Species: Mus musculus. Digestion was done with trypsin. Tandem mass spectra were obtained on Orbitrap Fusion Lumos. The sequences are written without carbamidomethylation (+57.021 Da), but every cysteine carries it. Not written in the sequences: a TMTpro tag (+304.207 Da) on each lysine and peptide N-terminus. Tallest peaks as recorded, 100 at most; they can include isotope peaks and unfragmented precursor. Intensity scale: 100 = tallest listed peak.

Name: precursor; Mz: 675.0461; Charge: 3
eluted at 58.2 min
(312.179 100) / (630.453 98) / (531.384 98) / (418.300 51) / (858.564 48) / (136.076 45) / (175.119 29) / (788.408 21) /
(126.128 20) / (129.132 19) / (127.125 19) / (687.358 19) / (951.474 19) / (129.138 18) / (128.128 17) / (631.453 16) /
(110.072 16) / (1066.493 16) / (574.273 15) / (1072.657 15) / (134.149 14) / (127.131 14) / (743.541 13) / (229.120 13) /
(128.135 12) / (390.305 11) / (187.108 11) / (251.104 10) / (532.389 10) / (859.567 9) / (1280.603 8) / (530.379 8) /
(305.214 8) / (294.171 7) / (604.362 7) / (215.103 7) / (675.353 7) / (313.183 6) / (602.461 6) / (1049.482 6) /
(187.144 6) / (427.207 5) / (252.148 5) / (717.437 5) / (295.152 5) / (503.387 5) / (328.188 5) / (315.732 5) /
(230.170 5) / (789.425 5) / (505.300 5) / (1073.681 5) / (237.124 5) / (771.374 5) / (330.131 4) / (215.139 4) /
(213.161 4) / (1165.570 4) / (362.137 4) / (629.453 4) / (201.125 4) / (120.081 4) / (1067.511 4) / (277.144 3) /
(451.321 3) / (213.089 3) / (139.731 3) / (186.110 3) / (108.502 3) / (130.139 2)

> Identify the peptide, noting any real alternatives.
LLVLDVDYTLFDHR [almost certain]

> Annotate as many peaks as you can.
312.179 → y2
630.453 → b3
531.384 → b2
418.300 → b1
858.564 → b5
136.076 → imm(Y)
175.119 → y1
788.408 → y6
126.128 → reporter ion
129.132 → reporter ion
127.125 → reporter ion
687.358 → y5
951.474 → y7
129.138 → reporter ion
128.128 → reporter ion
631.453 → b3 iso1
110.072 → imm(H)
1066.493 → y8
574.273 → y4
1072.657 → b7
134.149 → reporter ion
127.131 → reporter ion
743.541 → b4
229.120 → LD internal
128.135 → reporter ion
390.305 → a1
187.108 → DV-CO internal
532.389 → b2 iso1
859.567 → b5 iso1
1280.603 → y10
305.214 → intact tag
294.171 → y2-H2O
215.103 → DV internal
313.183 → y2 iso1
602.461 → a3
1049.482 → y8-NH3
187.144 → TL-CO internal
427.207 → y3
295.152 → y2-NH3
503.387 → a2
328.188 → VLD internal
771.374 → y6-NH3
330.131 → DVD internal
215.139 → TL internal
213.161 → LV internal
1165.570 → y9
201.125 → LD-CO internal
120.081 → imm(F)
130.139 → reporter ion

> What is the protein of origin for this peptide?
Ubiquitin-like domain-containing CTD phosphatase 1 (Ublcp1, Q8BGR9), residues 139 to 152.

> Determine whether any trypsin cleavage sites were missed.
The peptide contains none.

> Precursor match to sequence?
The theoretical value, m/z 675.0443, yields a relative error of +2.7 ppm.